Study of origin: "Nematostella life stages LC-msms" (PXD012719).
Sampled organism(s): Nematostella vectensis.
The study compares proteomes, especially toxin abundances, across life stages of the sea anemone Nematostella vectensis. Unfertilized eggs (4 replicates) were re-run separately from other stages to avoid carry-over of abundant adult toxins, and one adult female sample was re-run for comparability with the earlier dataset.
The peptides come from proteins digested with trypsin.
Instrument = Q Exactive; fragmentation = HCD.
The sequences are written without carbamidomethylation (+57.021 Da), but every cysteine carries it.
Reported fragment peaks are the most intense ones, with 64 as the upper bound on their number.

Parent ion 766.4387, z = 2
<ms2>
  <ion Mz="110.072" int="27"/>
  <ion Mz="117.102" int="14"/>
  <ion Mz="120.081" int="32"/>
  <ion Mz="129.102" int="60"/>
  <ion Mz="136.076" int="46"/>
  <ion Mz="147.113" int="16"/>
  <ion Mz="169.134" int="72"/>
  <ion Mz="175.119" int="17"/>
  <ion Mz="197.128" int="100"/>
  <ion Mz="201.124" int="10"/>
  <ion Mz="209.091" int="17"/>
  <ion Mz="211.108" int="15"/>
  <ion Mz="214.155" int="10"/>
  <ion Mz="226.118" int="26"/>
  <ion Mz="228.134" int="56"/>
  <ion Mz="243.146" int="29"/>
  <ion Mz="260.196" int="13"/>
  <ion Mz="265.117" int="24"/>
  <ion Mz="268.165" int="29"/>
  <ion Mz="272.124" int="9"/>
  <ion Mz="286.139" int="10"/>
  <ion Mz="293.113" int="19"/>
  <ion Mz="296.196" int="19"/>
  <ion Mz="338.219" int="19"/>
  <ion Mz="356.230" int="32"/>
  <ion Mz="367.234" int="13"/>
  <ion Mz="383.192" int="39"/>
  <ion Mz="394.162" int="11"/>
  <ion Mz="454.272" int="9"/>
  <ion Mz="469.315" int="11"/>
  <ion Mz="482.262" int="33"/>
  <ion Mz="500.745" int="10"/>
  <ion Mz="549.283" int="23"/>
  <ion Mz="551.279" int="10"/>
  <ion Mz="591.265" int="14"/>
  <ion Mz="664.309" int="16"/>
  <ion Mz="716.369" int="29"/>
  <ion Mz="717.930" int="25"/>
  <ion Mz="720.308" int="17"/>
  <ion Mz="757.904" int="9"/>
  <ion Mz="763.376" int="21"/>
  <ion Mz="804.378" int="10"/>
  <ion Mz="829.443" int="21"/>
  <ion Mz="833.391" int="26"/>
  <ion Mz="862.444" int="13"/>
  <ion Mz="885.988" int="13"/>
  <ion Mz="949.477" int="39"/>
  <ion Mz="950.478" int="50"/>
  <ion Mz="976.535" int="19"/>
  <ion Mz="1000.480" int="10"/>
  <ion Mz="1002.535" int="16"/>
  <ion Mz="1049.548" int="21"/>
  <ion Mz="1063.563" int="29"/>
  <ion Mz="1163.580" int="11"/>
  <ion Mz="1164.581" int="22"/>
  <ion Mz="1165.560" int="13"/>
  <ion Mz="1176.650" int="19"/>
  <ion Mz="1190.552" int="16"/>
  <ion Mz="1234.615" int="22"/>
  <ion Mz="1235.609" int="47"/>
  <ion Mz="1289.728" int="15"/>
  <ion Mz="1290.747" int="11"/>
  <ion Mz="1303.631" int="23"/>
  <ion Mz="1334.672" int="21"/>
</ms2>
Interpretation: NKLISPYLDLDIK [0.99]
Molecular formula: C71H118N16O21 | Precursor mass error: -1.9 ppm | Matched intensity: 23% | Bond coverage: 6 of 12 | Species: Nematostella vectensis | Neutral mass: 1530.863 Da | Order taken from the database: N1-K2, P6-D11
What each peak is:
y1-H2O+ 129.102
imm Y 136.076
y1+ 147.113
b2-NH3+ 226.118
b2+ 243.146
y2+ 260.196
b3-H2O+ 338.219
b3+ 356.230
b4+ 469.315
y7-NH3+ 862.444
y8+ 976.535
y9+ 1063.563
y10+ 1176.650
y11+ 1289.728
Probable second peptide in the scan: VPVADVSVVDLTCR, 2+, precursor 765.40. Ions: y1+ 175.119, b2+ 197.128, b3+ 296.196, b4+ 367.234, b5+ 482.262, y4+ 549.283, y5+ 664.309, y6+ 763.376, y8+ 949.477, y10+ 1163.580, y11+ 1234.615